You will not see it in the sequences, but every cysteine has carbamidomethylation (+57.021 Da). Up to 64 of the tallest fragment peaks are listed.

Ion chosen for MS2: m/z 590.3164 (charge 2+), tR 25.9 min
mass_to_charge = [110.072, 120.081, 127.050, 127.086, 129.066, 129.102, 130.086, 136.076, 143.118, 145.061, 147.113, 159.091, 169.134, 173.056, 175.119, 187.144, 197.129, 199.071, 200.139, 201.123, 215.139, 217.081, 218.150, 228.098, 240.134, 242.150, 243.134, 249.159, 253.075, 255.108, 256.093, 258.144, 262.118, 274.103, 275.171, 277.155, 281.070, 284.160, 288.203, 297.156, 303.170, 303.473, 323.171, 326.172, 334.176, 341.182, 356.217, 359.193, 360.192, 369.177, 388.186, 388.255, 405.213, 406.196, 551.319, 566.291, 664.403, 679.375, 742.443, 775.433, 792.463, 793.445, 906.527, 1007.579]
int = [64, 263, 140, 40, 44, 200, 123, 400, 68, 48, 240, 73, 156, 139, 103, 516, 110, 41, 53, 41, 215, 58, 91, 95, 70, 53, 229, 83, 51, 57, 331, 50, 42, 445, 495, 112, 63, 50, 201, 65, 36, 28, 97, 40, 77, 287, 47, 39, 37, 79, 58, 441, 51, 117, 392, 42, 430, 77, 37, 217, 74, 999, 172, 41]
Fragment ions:
mz,ion
147.113,y_1 +K
218.150,y_2 +A
275.171,y_3 +G
388.255,y_4 +L
551.319,y_5 +Y
664.403,y_6 +L
793.445,y_7 +Q(+0.98)
906.527,y_8 +I
1007.579,y_9 +T
173.056,b_2 +GD
274.103,b_3 +T
129.102,y_1-H2O
130.086,y_1-NH3
200.139,y_2-H2O
201.123,y_2-NH3
258.144,y_3-NH3
256.093,b_3-H2O
369.177,b_4-H2O
145.061,a_2
129.066,internal GA
187.144,internal TI-CO
197.129,internal TI-H2O
199.071,internal DT-H2O
215.139,internal TI
217.081,internal DT
242.150,internal LGA
243.134,internal IQ(+0.98)
249.159,internal LY-CO
277.155,internal LY
334.176,internal YLG
356.217,internal IQ(+0.98)L
405.213,internal YLGA
406.196,internal Q(+0.98)LY
136.076,Imm-Y
Possible peptides:
1. GDTIQ(+0.98)LYLGAK [99%]
Mods: deamidation on Q5
Formula: C53H86N12O18
Calculated monoisotopic mass: 1178.6183 Da
Mass error: -0.0 ppm
Explained intensity: 72%
Bonds covered: 9 of 10
From protein: BPI fold-containing family B member 1 (BPIFB1, Q8TDL5)
Location: 241-251
Precursor neutral mass: 1178.618 Da

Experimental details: The origin of the sample is Homo sapiens. Conditions of this sample: material: sputum. Digestion enzyme: trypsin. Instrument of acquisition: Q Exactive HF.